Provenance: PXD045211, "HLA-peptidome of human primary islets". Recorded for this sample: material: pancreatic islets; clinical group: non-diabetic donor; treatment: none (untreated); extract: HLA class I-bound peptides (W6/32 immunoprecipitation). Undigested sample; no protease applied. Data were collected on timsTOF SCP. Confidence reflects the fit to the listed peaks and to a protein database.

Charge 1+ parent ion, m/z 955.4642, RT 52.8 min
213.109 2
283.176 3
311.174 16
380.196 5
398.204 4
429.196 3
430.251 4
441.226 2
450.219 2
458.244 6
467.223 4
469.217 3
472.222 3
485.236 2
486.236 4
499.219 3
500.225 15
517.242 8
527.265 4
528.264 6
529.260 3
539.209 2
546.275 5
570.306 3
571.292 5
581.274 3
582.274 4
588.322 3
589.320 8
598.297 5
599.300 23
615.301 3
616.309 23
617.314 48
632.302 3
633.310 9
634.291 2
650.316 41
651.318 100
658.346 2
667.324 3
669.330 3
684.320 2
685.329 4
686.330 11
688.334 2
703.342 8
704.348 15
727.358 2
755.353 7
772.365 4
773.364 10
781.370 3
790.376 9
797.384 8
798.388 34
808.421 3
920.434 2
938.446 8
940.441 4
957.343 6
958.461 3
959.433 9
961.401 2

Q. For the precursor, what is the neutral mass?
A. 954.457 Da, which is the difference m/z − 1.00728 multiplied by 1.

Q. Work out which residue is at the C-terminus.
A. That is phenylalanine (F).

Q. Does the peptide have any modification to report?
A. No, none.

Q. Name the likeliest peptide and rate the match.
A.
1) ASFPNVSSF (99%)

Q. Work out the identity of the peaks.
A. 650.316 = y6, 797.384 = y7, 517.242 = b5, 616.309 = b6, 703.342 = b7, 790.376 = b8, 632.302 = y6-18, 598.297 = b6-18, 685.329 = b7-18, 772.365 = b8-18, 588.322 = a6, 311.174 = int. PNV, 398.204 = int. PNVS, 458.244 = int. FPNV, 485.236 = int. PNVSS